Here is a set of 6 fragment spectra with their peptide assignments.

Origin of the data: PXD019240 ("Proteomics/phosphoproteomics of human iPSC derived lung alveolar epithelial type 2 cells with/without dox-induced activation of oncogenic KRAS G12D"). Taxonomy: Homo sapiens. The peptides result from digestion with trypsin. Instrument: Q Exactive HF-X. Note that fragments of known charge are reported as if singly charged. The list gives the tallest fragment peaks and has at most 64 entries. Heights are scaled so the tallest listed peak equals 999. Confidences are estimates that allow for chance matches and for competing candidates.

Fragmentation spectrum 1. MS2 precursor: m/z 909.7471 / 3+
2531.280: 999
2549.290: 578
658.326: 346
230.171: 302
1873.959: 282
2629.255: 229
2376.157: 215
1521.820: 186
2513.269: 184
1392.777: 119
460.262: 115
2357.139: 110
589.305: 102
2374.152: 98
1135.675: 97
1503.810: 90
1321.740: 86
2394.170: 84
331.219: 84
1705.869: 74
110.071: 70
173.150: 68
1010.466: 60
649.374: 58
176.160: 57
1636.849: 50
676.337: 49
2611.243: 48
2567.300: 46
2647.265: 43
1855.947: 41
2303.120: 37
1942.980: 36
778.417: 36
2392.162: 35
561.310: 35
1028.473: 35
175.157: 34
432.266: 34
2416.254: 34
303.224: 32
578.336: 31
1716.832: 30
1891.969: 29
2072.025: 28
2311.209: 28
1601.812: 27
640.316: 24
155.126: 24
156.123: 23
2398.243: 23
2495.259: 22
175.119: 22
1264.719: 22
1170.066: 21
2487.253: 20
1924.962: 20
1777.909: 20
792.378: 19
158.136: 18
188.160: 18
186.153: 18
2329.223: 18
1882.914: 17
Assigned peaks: y3 = 578.34; y4 = 649.37; y5 = 778.42; y6 = 1135.68; y7 = 1264.72; y8 = 1321.74; y9 = 1392.78; y10 = 1521.82; y11 = 1636.85; b1 = 331.22; b2 = 460.26; b3 = 589.31; y10-H2O = 1503.81; y12-H3PO4 = 1705.87; y14-H3PO4 = 1873.96; b4-H3PO4 = 658.33; a1 = 303.22; a2 = 432.27; a3 = 561.31; tag ion = 230.17
Proposed peptides:
  [+229.1629]-TEES[+79.9663]PAS[+79.9663]DEAGEK[+229.1629]EAK[+229.1629]SD: 0.99
Protein: Non-histone chromosomal protein HMG-14 (HMGN1, P05114)

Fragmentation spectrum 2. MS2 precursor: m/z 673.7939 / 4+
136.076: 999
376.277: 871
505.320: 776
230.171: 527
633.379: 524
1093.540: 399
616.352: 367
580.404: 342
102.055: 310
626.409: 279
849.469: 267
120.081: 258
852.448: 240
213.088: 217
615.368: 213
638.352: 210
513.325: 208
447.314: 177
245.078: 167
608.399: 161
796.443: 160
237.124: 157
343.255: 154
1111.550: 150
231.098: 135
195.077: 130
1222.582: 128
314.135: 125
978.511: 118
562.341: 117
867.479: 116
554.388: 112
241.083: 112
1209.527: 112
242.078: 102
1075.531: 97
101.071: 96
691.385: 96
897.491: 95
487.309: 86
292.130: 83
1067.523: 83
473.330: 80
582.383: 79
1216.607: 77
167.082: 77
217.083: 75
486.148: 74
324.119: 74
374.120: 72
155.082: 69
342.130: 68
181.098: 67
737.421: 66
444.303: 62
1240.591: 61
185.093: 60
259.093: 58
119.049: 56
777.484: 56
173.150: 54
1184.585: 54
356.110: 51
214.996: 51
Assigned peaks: y1 = 376.28; y2 = 505.32; y3 = 633.38; y4 = 796.44; y5 = 897.49; b1 = 343.26; b2 = 444.30; y2-H2O = 487.31; y3-H2O = 615.37; y3-NH3 = 616.35; b3-H3PO4 = 513.33; b4-H3PO4 = 626.41; b9-H3PO4 = 1209.53; ET-H2O internal = 213.09; DE-CO internal = 217.08; ET internal = 231.10; EE-H2O internal = 241.08; DE internal = 245.08; EE internal = 259.09; YQ internal = 292.13; EDE-H2O internal = 356.11; EDE internal = 374.12; imm. Q = 101.07; imm. E = 102.06; imm. Y = 136.08; tag ion = 230.17
Proposed peptides:
  [+229.1629]-LTS[+79.9663]IGS[+79.9663]DEDEETETYQEK[+229.1629]: 0.95
Protein: Solute carrier family 12 member 6 (SLC12A6, Q9UHW9)

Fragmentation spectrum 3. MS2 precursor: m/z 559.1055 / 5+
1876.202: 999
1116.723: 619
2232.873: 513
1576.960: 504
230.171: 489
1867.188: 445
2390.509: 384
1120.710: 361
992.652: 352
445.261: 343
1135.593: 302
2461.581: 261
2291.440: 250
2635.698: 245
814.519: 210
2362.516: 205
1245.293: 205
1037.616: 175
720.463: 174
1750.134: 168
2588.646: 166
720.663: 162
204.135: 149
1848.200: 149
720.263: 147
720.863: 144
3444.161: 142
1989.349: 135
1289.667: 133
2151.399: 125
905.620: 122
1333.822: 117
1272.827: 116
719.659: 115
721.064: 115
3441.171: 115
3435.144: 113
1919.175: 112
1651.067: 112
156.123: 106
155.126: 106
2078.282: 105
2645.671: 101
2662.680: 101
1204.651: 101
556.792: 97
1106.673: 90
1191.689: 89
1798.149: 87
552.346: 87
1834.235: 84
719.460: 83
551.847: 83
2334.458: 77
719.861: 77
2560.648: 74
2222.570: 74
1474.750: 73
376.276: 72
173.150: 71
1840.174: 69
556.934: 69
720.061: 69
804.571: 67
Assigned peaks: y1 = 376.28; y3 = 804.57; y4 = 905.62; y5 = 992.65; y6 = 1120.71; y9 = 1333.82; y6-NH3^2+ = 552.35; b4-H3PO4 = 814.52; b7-H3PO4 = 1135.59; b9-H3PO4 = 1289.67; b12-H3PO4 = 1474.75; tag ion = 230.17
Proposed peptides:
  [+229.1629]-K[+229.1629]TGS[+79.9663]PGS[+79.9663]PGAGGVQSTAK[+229.1629]K[+229.1629]: 0.90
  [+229.1629]-K[+229.1629]T[+79.9663]GSPGS[+79.9663]PGAGGVQSTAK[+229.1629]K[+229.1629]: 0.05
Same sequence; the site is what is uncertain.
Protein: Cytoplasmic dynein 1 light intermediate chain 2 (DYNC1LI2, O43237)

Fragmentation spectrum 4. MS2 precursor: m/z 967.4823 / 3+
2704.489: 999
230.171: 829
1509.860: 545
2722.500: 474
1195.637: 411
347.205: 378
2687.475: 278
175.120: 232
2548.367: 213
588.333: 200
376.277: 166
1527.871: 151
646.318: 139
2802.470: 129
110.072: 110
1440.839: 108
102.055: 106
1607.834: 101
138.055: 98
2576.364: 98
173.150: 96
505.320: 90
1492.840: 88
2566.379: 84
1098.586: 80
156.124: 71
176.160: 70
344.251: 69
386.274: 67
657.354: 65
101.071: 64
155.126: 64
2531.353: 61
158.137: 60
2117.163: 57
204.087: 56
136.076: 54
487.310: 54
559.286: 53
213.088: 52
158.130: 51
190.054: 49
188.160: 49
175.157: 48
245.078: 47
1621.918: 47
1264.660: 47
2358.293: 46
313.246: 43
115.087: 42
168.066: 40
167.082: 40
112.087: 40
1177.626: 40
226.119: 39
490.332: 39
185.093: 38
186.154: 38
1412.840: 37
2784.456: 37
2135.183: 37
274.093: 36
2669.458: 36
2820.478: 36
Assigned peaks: y1 = 175.12; y3 = 347.21; y5 = 559.29; y6 = 646.32; y10 = 1098.59; y11 = 1195.64; b1 = 386.27; b3 = 588.33; y11-H2O = 1177.63; y12-H3PO4 = 1264.66; y13-H3PO4 = 1621.92; b4-H3PO4 = 657.35; b9-H3PO4 = 1440.84; b10-H3PO4 = 1607.83; imm. Q = 101.07; imm. E = 102.06; imm. R-NH3 = 112.09; tag ion = 230.17
Proposed peptides:
  [+229.1629]-RSDS[+79.9663]QQAVK[+229.1629]S[+79.9663]PPLLESPDATR: 0.95
Protein: Sorting nexin-17 (SNX17, Q15036)

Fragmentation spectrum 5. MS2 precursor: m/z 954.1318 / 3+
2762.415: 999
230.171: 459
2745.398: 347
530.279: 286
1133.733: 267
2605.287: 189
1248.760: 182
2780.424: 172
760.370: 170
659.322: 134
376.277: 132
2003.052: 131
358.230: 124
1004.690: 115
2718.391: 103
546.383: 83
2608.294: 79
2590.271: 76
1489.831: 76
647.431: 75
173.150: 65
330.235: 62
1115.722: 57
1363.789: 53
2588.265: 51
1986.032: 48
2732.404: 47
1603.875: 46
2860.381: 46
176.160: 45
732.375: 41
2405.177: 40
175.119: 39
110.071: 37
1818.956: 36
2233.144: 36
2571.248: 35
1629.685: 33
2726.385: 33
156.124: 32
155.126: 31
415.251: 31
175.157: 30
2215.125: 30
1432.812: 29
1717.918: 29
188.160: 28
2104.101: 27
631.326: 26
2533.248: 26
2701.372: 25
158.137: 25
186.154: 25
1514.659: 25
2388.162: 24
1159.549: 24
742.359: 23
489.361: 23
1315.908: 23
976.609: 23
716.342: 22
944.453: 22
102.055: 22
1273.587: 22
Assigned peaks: y1 = 376.28; y2 = 489.36; y3 = 546.38; y4 = 647.43; y5 = 1004.69; y6 = 1133.73; y7 = 1248.76; y8 = 1363.79; b1 = 358.23; b2 = 415.25; b3 = 530.28; b4 = 659.32; b5 = 760.37; b7 = 944.45; b9 = 1159.55; b10 = 1273.59; y6-H2O = 1115.72; y9-H3PO4 = 1432.81; y10-H3PO4 = 1489.83; y11-H3PO4 = 1603.88; y12-H3PO4 = 1717.92; y13-H3PO4 = 1818.96; y15-H3PO4 = 2003.05; y16-H3PO4 = 2104.10; y17-H3PO4 = 2233.14; y19-H3PO4 = 2405.18; b5-H2O = 742.36; b13-H3PO4 = 1514.66; b14-H3PO4 = 1629.69; a1 = 330.24; a4 = 631.33; a5 = 732.38; parent = 2860.38; imm. E = 102.06; tag ion = 230.17
Proposed peptides:
  [+229.1629]-QGDETPSTNNGS[+79.9663]DDEK[+229.1629]TGLK[+229.1629]: 0.99
Protein: Rab GTPase-activating protein 1 (RABGAP1, Q9Y3P9)

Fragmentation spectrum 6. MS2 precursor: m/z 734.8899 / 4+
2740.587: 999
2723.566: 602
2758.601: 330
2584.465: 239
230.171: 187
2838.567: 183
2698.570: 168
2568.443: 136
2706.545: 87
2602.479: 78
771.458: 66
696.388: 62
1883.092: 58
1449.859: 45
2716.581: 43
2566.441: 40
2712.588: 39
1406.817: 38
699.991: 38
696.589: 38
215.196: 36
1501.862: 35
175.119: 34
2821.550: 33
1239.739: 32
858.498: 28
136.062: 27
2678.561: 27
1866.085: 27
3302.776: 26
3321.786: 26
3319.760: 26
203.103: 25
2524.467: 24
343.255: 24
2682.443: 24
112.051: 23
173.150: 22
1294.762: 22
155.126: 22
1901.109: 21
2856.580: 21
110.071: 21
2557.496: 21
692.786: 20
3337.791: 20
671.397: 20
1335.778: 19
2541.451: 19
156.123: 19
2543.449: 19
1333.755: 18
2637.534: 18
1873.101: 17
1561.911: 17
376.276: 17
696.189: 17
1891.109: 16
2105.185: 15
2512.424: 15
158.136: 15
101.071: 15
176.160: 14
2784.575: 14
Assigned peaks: y2 = 203.10; y5 = 771.46; y9 = 1239.74; b1 = 343.26; y12-H3PO4 = 1561.91; b4-NH3 = 696.39; b9-H3PO4 = 1335.78; imm. Q = 101.07; tag ion = 230.17
Proposed peptides:
  [+229.1629]-IQQNQS[+79.9663]IRRPS[+79.9663]RQLAPNK[+229.1629]PS: 0.90
Protein: Rho-associated protein kinase 2 (ROCK2, O75116)